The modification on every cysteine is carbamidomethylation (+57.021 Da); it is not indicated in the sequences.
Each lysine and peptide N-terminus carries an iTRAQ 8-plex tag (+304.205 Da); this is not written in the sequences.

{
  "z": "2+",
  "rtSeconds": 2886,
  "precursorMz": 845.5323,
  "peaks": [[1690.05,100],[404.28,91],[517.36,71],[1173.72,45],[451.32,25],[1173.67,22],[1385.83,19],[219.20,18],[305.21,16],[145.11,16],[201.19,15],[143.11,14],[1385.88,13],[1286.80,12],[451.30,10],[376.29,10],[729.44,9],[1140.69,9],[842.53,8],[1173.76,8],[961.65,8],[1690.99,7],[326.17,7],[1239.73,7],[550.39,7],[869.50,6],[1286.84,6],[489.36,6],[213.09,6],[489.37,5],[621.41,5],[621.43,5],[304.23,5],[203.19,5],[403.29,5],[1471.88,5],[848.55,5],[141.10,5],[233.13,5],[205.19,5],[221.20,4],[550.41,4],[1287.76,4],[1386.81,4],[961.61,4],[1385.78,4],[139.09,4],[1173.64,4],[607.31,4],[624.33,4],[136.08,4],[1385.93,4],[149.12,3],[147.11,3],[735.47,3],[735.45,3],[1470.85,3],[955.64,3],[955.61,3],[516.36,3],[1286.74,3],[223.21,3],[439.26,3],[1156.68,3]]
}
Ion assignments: 404.28 = b1, 517.36 = b2, 1173.72 = y8, 451.32 = y1, 305.21 = intact tag, 1286.80 = y9, 376.29 = a1, 729.44 = b4, 1140.69 = b8, 842.53 = b5, 961.65 = y6, 326.17 = internal IPD, 550.39 = y2, 489.37 = a2, 621.43 = y3, 848.55 = y5, 624.33 = internal PDLLNA, 735.47 = y4, 955.61 = b6, 439.26 = internal IPDL, 1156.68 = y8-NH3
Top candidate: VIPDLLNAVK
Match confidence: high
PTMs: only the fixed ones
Molecular formula: C64[13C]14H136N18[15N]2O20
Precursor error: -8.9 ppm
Cleavages seen: 8 of 9
Species: Felis catus
Measured neutral mass: 1689.050 Da
Order not fixed by the main ion series: P3-D4

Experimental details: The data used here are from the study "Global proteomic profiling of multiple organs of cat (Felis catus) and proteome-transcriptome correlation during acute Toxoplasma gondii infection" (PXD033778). The sample under study is from Felis catus. Sample details: time: 7 days post-infection. Enzyme used for proteolysis: trypsin. Instrument: TripleTOF 5600.